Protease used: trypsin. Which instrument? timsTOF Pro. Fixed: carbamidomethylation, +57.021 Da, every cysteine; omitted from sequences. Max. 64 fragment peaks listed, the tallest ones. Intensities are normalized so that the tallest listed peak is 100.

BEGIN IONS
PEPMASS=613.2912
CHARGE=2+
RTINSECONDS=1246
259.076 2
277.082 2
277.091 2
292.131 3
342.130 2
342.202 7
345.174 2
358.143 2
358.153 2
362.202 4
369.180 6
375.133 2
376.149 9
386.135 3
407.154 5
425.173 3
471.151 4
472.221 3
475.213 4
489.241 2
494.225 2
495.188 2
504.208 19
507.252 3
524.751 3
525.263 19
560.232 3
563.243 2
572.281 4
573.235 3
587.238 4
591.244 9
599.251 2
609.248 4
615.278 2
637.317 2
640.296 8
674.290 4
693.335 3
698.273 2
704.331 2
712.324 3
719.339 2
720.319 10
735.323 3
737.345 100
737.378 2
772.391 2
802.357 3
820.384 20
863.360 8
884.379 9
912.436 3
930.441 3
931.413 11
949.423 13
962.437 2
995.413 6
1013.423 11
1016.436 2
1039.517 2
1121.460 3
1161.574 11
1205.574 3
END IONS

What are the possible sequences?
LVEM[Oxidation]PDYQSK
P(correct): 0.99

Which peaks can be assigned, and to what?
m/z 737.345: y6
m/z 820.384: y7-CH4SO
m/z 525.263: y4
m/z 504.208: int(PDYQ)
m/z 949.423: y8-CH4SO
m/z 1013.423: y8
m/z 720.319: y6-NH3
m/z 884.379: y7
m/z 591.244: int(PDYQS)
m/z 376.149: int(PDY)
m/z 640.296: y5
m/z 342.202: b3
m/z 369.180: y6^2
m/z 995.413: y8-H2O
m/z 407.154: int(DYQ)
m/z 362.202: y3
m/z 292.131: int(YQ)
m/z 507.252: y4-H2O
m/z 345.174: y3-NH3
m/z 259.076: int(EM[Oxidation]-H2O)
m/z 637.317: b6-CH4SO
m/z 489.241: b4
m/z 277.082: int(EM[Oxidation])
m/z 719.339: y6-H2O

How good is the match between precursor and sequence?
Calc. m/z 613.2921, error -1.5 ppm.